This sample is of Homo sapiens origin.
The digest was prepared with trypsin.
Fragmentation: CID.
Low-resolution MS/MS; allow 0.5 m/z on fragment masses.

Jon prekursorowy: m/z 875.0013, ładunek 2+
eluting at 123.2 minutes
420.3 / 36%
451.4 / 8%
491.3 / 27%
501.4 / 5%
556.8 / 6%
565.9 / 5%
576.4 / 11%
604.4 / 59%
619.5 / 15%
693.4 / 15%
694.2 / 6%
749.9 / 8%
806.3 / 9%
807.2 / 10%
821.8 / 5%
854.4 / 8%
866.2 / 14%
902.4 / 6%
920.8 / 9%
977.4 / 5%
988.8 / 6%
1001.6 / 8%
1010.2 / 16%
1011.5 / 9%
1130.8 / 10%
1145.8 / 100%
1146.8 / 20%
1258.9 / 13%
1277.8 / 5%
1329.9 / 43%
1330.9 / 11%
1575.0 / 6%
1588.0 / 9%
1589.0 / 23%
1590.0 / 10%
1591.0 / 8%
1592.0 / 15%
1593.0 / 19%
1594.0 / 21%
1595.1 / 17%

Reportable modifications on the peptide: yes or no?
Reportable modification: yes; a TMTpro tag on the N-terminus.

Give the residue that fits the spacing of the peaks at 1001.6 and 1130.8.
The residue matching the gap of 129.2 is glutamate (E), residue mass 129.0.

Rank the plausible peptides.
1. (tmtpro)-DALPSNVEFLLAR | secure

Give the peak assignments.
420.3 = b_1, 491.3 = b_2, 576.4 = a_3, 604.4 = b_3, 619.5 = y_5, 866.2 = prec-H2O^2+, 1001.6 = b_7, 1130.8 = b_8, 1145.8 = y_10, 1146.8 = y_10 M+1, 1258.9 = y_11, 1277.8 = b_9, 1329.9 = y_12, 1330.9 = y_12 M+1, 1575.0 = b_12

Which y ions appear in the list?
y5, y10, y11 and y12.

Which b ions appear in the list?
b1, b2, b3, b7, b8, b9 and b12.